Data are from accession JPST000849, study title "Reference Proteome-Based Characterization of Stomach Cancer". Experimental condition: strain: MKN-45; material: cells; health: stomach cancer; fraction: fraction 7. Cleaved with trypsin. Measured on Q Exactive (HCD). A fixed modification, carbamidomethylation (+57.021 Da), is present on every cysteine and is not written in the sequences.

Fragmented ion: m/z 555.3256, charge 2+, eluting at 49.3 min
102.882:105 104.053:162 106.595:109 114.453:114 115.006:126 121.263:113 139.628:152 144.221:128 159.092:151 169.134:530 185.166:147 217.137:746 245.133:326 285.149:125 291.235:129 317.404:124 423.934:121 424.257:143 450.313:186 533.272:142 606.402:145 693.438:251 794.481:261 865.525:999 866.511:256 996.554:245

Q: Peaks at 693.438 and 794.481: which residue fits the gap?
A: Gap 101.043: threonine (T), residue mass 101.048.

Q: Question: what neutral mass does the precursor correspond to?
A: 1108.637 Da, calculated as (m/z − 1.00728) × 2.

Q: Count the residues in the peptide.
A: 11 residues.

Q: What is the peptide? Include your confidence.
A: IMATSGVVAVR[+6.0201]
Confidence: 0.99

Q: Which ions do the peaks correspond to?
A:
450.31  y_4
606.40  y_6
693.44  y_7
794.48  y_8
865.53  y_9
996.55  y_10
245.13  b_2
424.26  y_9-H2O²⁺
217.14  a_2
104.05  imm M

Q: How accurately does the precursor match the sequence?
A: Using the theoretical m/z of 555.3258, one obtains an error of -0.3 ppm.

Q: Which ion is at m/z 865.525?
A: The peak at m/z 865.525 comes from y_9, that is, the last 9 residues (ATSGVVAVR), charge 1+.

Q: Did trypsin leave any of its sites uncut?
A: None.